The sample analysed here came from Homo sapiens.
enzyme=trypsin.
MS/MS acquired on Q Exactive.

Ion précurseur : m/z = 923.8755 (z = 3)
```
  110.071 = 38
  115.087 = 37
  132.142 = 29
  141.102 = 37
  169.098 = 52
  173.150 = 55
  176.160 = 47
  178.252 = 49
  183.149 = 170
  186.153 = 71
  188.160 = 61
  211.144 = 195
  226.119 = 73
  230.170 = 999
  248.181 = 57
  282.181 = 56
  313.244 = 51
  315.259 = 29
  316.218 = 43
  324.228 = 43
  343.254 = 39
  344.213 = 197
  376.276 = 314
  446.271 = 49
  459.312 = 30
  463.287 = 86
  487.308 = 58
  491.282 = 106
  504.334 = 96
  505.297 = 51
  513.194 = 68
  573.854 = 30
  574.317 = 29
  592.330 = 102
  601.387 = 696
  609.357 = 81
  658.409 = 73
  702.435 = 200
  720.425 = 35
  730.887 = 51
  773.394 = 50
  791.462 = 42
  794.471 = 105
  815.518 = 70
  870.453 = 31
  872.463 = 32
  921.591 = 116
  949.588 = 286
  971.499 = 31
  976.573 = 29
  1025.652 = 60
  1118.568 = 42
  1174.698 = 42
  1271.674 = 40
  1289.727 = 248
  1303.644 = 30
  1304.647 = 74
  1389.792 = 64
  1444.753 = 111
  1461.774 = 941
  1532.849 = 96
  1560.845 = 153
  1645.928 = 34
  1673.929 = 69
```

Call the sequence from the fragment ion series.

Precursor m/z 923.8755 at 3+ works out to 2768.605 Da neutral mass.

Reading the y ions from the C-terminus, with water plus a proton (19.018) as the start:
y1 376.276: +357.258 = K(+229.16)
y2 504.334: +128.058 = Q
y3 601.387: +97.053 = P
y4 702.435: +101.048 = T
y5 815.518: +113.083 = L/I
y7 1025.652: +210.134 = a gap that may be L/I + P (this step gives no order)
From the last y ion to the intact peptide (MH+): 1743.96 = a stretch that the mass alone does not identify

The b-ion series, read from the N-terminus, with a start of 1.007 (one proton):
b1 344.213: +343.206 = N with the terminal +229.16
b2 491.282: +147.069 = F
b3 592.330: +101.048 = T
b4 949.588: +357.258 = K(+229.16)
b6 1174.698: +225.110 = a gap that may be P + Q (this step gives no order)
b7 1289.727: +115.029 = D
b9 1461.774: +172.047 = a gap that may be D + G (this step gives no order)
b10 1560.845: +99.071 = V
b11 1673.929: +113.084 = L/I

b 1673.929 plus y 1025.652 differs from the neutral mass plus two protons by 71.04 = A

The steps fix [TMT6plex]-NFTK[TMT6plex][gap 225.110]D[gap 172.047]VLA[gap 210.134]LTPQK[TMT6plex], where a mass stands for residues that they leave open. L stands for leucine or isoleucine, which have the same mass.

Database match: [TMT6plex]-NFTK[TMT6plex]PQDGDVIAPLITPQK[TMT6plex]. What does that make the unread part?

Gap 225.110 -> PQ (225.111)
Gap 172.047 -> GD (172.048)
Gap 210.134 -> PL (210.137)
Its calculated mass is 2768.605 Da, and the precursor gives 2768.605.

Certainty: 0.99
Matched peaks: 141.10 (int AP-CO); 169.10 (int AP); 183.15 (int PL-CO); 211.14 (int PL); 226.12 (int PQ); 230.17 (whole tag); 282.18 (int IAP); 316.22 (a1); 324.23 (int PLI); 344.21 (b1); 376.28 (y1); 459.31 (int TK[TMT6plex]); 463.29 (a2); 487.31 (y2-NH3); 491.28 (b2); 504.33 (y2); 513.19 (int PQDGD); 574.32 (b3-H2O); 592.33 (b3); 601.39 (y3); 702.44 (y4); 815.52 (y5); 921.59 (a4); 949.59 (b4); 1025.65 (y7); 1174.70 (b6); 1289.73 (b7); 1444.75 (b9-NH3); 1461.77 (b9); 1532.85 (a10); 1560.85 (b10); 1645.93 (a11); 1673.93 (b11)